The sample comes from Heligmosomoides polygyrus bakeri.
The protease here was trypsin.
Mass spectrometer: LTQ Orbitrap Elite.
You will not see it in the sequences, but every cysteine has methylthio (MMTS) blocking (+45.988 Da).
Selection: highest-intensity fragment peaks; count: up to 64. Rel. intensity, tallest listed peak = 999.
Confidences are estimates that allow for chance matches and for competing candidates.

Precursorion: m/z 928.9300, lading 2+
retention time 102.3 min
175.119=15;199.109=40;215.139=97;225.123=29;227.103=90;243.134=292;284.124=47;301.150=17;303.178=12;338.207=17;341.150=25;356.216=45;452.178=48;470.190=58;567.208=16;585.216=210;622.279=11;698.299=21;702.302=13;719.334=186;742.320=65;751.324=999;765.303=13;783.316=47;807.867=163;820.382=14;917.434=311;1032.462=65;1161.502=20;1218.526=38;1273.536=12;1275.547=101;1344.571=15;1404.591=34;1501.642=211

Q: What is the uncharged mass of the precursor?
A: The value is 1855.845 Da, the product of (m/z − 1.00728) and 2.

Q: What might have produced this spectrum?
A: ELLPEGGEDPTPGLCQR, high, 99%

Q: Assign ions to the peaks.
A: 175.119 y1 | 303.178 y2 | 452.178 y3 | 622.279 y5 | 719.334 y6 | 820.382 y7 | 917.434 y8 | 1032.462 y9 | 1161.502 y10 | 1218.526 y11 | 1275.547 y12 | 1404.591 y13 | 1501.642 y14 | 751.324 y14++ | 807.867 y15++ | 243.134 b2 | 356.216 b3 | 702.302 y6-NH3 | 742.320 y14-H2O++ | 225.123 b2-H2O | 338.207 b3-H2O | 215.139 a2 | 199.109 internal PT | 227.103 internal PE | 284.124 internal PEG | 470.190 internal PEGGE | 585.216 internal PEGGED

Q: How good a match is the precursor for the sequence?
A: Error in ppm: +0.5 (calculated m/z 928.9295).

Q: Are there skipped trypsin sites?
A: No missed sites.

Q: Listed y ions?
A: y1, y2, y3, y5, y6, y7, y8, y9, y10, y11, y12, y13, y14 and y15.